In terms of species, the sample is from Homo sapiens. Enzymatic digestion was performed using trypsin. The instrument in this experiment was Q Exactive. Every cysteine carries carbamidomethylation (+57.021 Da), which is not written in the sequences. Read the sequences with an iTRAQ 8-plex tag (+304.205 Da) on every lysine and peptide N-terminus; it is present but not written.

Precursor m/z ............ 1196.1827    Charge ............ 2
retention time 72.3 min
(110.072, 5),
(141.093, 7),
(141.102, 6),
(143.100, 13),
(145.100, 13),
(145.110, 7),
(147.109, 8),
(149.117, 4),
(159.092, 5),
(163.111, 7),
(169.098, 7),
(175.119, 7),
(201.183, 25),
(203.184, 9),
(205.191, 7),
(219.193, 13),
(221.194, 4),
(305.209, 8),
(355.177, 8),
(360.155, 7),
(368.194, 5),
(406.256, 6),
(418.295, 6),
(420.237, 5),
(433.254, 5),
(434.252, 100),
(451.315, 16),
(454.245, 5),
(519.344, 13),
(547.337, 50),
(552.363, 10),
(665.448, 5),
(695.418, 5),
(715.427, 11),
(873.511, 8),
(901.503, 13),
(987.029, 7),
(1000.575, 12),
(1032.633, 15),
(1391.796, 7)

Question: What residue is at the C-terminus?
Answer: That is lysine (K).

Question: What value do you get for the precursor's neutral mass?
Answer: 2390.351 Da [(m/z − 1.00728) × 2].

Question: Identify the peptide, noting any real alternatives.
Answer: EIPAWVPFDPAAQITK (secure)

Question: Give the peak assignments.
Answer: 141.102 [int PA-28], 159.092 [immonium W], 169.098 [int PA], 305.209 [whole tag], 355.177 [int PAW], 360.155 [int PFD], 368.194 [int PAAQ], 406.256 [a(1)], 434.252 [b(1)], 451.315 [y(1)], 454.245 [int PAWV], 519.344 [a(2)], 547.337 [b(2)], 552.363 [y(2)], 665.448 [y(3)], 715.427 [b(4)], 873.511 [a(5)], 901.503 [b(5)], 1000.575 [b(6)], 1032.633 [y(7)]

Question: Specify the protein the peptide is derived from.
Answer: Zinc-alpha-2-glycoprotein (AZGP1, P25311), residues 150 to 165.

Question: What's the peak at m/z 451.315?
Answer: The annotation at m/z 451.315 is y(1), which stands for the last residue (K), charge 1+.

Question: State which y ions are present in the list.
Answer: y1, y2, y3 and y7.